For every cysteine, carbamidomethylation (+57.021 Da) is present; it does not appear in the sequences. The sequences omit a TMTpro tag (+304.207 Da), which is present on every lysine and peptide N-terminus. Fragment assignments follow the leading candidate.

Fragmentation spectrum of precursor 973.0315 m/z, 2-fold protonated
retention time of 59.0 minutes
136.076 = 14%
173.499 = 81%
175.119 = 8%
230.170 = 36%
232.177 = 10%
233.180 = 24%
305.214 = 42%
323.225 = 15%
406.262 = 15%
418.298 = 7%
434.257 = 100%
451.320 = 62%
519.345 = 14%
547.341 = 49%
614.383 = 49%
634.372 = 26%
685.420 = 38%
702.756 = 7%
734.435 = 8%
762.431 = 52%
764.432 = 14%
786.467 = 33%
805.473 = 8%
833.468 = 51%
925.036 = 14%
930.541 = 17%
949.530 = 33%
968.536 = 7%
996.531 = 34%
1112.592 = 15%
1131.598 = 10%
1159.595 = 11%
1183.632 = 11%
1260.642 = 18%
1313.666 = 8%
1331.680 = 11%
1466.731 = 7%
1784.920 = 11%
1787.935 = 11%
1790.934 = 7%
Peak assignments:
- 451.320: y1 +K
- 614.383: y2 +Y
- 685.420: y3 +A
- 786.467: y4 +T
- 949.530: y5 +Y
- 1112.592: y6 +Y
- 1183.632: y7 +A
- 434.257: b1 +E
- 547.341: b2 +I
- 634.372: b3 +S
- 762.431: b4 +Q
- 833.468: b5 +A
- 996.531: b6 +Y
- 1159.595: b7 +Y
- 1260.642: b8 +T
- 1331.680: b9 +A
- 1313.666: b9-H2O
- 406.262: a1
- 519.345: a2
- 734.435: a4
- 805.473: a5
- 968.536: a6
- 1131.598: a7
- 136.076: imm. Y
- 305.214: cleaved tag
Call: EISQAYYTAYK (99%)
Modifications: only the fixed ones
Formula: C78[13C]14H139N15[15N]4O26
Mass error: -0.3 ppm
Backbone bonds with an ion: 10 of 10
Residues the ladder does not order: none

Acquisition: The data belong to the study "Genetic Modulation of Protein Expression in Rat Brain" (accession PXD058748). Sample source (organism): Rattus norvegicus. Conditions of this sample: material: whole brain. The proteins had been digested by trypsin. Instrument: Orbitrap Fusion, HCD.